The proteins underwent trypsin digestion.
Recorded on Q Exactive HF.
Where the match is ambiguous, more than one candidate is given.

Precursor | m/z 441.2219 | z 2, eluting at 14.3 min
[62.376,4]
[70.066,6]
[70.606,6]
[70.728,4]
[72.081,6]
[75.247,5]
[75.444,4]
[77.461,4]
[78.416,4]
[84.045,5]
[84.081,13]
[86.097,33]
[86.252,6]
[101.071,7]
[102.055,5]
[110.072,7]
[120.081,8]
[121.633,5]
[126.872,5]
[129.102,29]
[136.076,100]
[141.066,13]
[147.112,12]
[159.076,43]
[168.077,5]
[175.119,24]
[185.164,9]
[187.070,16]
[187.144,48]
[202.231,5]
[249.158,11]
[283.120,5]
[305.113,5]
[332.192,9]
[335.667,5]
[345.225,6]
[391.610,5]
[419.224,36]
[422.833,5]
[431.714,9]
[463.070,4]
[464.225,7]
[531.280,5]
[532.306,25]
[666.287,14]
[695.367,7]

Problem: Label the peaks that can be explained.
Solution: 84.05 (imm Q-NH3), 84.08 (imm K-NH3), 86.10 (imm L/I), 101.07 (imm Q), 129.10 (y1-H2O), 136.08 (imm Y), 147.11 (y1), 159.08 (a2), 187.07 (b2), 332.19 (y3), 419.22 (y4), 532.31 (y5), 695.37 (y6)

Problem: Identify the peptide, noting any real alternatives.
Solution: DAYLSGQK - 99%